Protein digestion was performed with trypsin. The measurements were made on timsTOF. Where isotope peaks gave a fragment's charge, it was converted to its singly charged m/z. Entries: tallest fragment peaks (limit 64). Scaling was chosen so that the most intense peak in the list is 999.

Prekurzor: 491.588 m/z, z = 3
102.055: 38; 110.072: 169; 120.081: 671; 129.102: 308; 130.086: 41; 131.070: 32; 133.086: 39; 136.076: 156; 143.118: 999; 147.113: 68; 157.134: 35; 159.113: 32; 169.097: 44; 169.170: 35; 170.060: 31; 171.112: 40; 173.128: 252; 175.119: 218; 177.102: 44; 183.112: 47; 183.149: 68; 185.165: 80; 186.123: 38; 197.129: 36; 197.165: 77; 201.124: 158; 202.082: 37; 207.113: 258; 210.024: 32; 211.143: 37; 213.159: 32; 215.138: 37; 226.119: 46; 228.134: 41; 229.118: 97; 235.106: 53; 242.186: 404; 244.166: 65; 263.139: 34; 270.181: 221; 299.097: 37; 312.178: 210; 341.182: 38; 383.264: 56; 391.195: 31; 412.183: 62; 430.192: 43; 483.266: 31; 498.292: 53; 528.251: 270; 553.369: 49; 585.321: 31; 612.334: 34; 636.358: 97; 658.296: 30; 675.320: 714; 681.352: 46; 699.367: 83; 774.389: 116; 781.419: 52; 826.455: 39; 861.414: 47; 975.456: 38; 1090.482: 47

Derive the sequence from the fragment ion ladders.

The precursor ion at m/z 491.588 carries charge 3+, so its neutral mass is 1471.742 Da.

From the C-terminus, the y series, with water plus one proton (19.018) as its origin:
y1 175.119: +156.101 = R
y2 312.178: +137.059 = H
y4 528.251: +216.073 = maybe D + T, or E + S; order not shown
y5 675.320: +147.069 = F
y6 774.389: +99.069 = V
y7 861.414: +87.025 = S
y8 975.456: +114.042 = N
y9 1090.482: +115.026 = D
Final y -> MH+: 382.27 = an unresolved gap

Starting from a proton (1.007), the b series reads from the N-terminus:
b1 171.112: +170.105 = L/I with the terminal +57.02
b2 270.181: +99.069 = V
b3 383.264: +113.083 = L/I
b4 498.292: +115.028 = D
b5 612.334: +114.042 = N
b6 699.367: +87.033 = S

Sequence with mass gaps: (cam)-LVLDNSVF[216.073]HR. Leu and Ile weigh the same, so both are written L.

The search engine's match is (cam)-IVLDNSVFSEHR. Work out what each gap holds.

SE weighs 216.075, for the gap of 216.073.
Total: 1471.742 Da calculated, 1471.742 Da from the precursor.

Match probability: 0.90
Peak identities: {"175.119": "y1", "312.178": "y2", "528.251": "y4", "675.320": "y5", "774.389": "y6", "861.414": "y7", "975.456": "y8", "1090.482": "y9", "171.112": "b1", "270.181": "b2", "383.264": "b3", "498.292": "b4", "612.334": "b5", "699.367": "b6", "658.296": "y5-NH3", "681.352": "b6-H2O", "143.118": "a1", "242.186": "a2", "185.165": "internal VL-CO", "201.124": "internal LD-CO", "202.082": "internal NS", "207.113": "internal FS-CO", "213.159": "internal VL", "229.118": "internal LD", "235.106": "internal FS", "430.192": "internal LDNS", "102.055": "imm. E", "110.072": "imm. H", "120.081": "imm. F"}